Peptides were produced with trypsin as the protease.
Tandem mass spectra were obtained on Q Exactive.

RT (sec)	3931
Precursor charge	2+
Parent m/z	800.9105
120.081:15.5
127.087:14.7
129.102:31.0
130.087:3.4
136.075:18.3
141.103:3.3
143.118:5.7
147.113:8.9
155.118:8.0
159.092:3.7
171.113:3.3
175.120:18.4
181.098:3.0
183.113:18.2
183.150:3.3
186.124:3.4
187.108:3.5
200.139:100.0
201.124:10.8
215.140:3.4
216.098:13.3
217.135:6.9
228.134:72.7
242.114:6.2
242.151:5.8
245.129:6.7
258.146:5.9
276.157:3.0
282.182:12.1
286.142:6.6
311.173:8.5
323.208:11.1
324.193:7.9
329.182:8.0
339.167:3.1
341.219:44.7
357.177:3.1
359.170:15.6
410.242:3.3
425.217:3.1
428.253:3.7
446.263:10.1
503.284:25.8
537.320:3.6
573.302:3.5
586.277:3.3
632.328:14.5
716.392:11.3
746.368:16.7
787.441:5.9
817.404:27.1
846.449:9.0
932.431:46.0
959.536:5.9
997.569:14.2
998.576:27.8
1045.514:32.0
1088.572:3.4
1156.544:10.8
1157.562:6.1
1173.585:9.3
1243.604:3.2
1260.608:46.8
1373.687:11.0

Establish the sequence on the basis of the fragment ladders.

Taking the precursor at m/z 800.9105 with its charge of 2+, we get a neutral mass of 1599.806 Da.

y ladder, read from the C-terminal end, beginning with water plus a proton (19.018):
y1 147.113: +128.095 = K
y2 276.157: +129.044 = E
y4 446.263: +170.106 = a gap that could be A + V, or G + L/I
y5 503.284: +57.021 = G
y6 632.328: +129.044 = E
y7 746.368: +114.040 = N
y8 817.404: +71.036 = A
y9 932.431: +115.027 = D
y10 1045.514: +113.083 = L/I
y11 1173.585: +128.071 = Q
y12 1260.608: +87.023 = S
y13 1373.687: +113.079 = L/I
From the last y ion to the intact peptide (MH+): 227.13 = a gap that could be A + R, or L/I + N, or Q + V

Reading from the N-terminal end, the b series starts at a proton (1.007):
b2 228.134: +227.127 = a gap that could be A + R, or L/I + N, or Q + V
b3 341.219: +113.085 = L/I
b4 428.253: +87.034 = S

The steps fix [227.127]LSQLDANEG[170.106]EK, where a mass stands for residues that they leave open. L is written for L/I.

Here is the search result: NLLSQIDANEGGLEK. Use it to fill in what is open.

227.127: NL, 227.127 by calculation
170.106: GL, 170.106 by calculation
Whole peptide: calculated 1599.810 Da, measured 1599.806.

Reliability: 99%
Explained peaks: y1-H2O 129.102 | y1-NH3 130.087 | internal GL-CO 143.118 | y1 147.113 | internal GL 171.113 | internal LS-H2O 183.113 | a2 200.139 | internal LS 201.124 | internal SQ 216.098 | b2 228.134 | internal QI 242.151 | y2-H2O 258.146 | y2 276.157 | internal LSQ-H2O 311.173 | b3-H2O 323.208 | b3-NH3 324.193 | internal LSQ 329.182 | b3 341.219 | internal QID 357.177 | b4-H2O 410.242 | b4 428.253 | y4 446.263 | y5 503.284 | y6 632.328 | y7 746.368 | y8 817.404 | y9 932.431 | y10 1045.514 | y11-NH3 1156.544 | y11 1173.585 | y12 1260.608 | y13 1373.687